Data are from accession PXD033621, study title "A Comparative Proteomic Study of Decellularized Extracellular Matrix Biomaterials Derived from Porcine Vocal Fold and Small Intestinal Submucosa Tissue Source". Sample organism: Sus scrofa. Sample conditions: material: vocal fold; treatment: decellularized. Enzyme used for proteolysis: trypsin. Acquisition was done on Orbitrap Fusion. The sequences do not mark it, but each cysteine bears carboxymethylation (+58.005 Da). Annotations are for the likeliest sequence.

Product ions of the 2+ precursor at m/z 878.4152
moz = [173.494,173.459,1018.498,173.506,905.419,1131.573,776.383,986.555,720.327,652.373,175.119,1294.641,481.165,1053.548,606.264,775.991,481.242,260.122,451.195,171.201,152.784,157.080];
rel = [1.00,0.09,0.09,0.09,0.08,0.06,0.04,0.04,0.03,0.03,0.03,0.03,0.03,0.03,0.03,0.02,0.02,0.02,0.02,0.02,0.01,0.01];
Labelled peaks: y1 +R = 175.119, y5 = 606.264, y7 +AV = 776.383, y8 +E = 905.419, y9 +I = 1018.498, y10 +I = 1131.573, y11 +Y = 1294.641, b7-H2O = 720.327, internal-TGT = 260.122
First choice: SDTGTYIIEAVNVCGR (90%)
Formula: C73H118N20O28S | Calculated monoisotopic mass: 1754.8145 Da | Precursor error: +0.8 ppm | Explained intensity: 22% | Backbone bonds with an ion: 7 of 15 | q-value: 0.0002 | Observed mass: 1754.816 Da